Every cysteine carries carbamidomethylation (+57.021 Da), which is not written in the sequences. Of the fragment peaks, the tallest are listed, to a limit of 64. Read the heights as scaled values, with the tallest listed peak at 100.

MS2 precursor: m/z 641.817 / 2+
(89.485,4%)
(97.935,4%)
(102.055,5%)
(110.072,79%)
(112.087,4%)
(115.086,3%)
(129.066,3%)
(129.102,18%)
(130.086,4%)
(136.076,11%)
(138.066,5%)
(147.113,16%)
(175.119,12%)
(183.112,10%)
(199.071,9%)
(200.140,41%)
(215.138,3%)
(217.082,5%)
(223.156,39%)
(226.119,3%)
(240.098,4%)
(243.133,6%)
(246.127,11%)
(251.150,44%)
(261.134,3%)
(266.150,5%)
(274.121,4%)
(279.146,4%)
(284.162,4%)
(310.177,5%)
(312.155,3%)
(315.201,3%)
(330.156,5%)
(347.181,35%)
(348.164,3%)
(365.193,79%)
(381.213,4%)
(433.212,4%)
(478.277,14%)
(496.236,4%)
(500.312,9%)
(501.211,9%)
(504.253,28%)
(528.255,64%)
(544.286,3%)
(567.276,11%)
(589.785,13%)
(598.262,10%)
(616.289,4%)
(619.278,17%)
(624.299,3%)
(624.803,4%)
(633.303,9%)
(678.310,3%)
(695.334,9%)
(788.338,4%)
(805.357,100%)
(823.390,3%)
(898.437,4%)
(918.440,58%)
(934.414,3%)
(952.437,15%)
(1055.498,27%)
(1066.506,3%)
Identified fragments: imm. H 110.072 | imm. R-NH3 112.087 | y1 175.119 | a2 200.140 | int IH-CO 223.156 | int IH 251.150 | b3-H2O 347.181 | b3-NH3 348.164 | b3 365.193 | y4 433.212 | b4 478.277 | y5 504.253 | y9^2 528.255 | y6 619.278 | prec-NH3^2 633.303 | y7-NH3 788.338 | y7 805.357 | y8 918.440 | y9 1055.498
Interpretation: NIHIWDANGSR
Certainty: 0.99
Alternatives: none
Mods: none
Chemical formula: C55H83N19O17
Backbone bonds with an ion: 7 of 10
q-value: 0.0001

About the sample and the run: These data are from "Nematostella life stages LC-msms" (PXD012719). The specimen is from Nematostella vectensis. The protease here was trypsin. Peptides were fragmented with HCD and the spectra were recorded on Q Exactive.